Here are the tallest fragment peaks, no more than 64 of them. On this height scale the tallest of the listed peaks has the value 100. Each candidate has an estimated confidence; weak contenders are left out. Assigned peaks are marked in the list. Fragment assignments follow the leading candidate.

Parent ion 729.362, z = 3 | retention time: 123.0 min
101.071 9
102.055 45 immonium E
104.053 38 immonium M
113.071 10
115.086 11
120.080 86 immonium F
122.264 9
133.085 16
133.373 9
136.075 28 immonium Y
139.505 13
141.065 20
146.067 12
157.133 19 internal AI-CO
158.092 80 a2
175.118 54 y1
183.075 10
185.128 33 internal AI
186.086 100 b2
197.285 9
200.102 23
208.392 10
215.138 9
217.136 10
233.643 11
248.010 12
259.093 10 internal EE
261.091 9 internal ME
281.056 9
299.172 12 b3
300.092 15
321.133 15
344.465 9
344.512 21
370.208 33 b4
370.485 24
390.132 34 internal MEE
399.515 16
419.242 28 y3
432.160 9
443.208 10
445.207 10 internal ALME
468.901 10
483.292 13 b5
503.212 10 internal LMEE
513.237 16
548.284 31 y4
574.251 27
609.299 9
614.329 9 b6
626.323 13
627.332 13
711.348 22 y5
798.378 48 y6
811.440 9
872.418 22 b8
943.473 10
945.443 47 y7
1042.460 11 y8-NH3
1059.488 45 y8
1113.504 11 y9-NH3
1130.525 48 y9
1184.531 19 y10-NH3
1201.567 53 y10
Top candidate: NAIALMEEIAANFSYEMIR (confident)
Elemental formula: C96H152N24O30S2; Intensity explained: 70%; Cleavages seen: 15 of 18; Termini: one end was not made by the enzyme

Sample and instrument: Sample conditions: material: cell-free expression reaction (PURE system); time: 16 h at 37 °C; extract: tryptic digest. Peptides were produced with trypsin as the protease. The mass spectrometer was Q Exactive.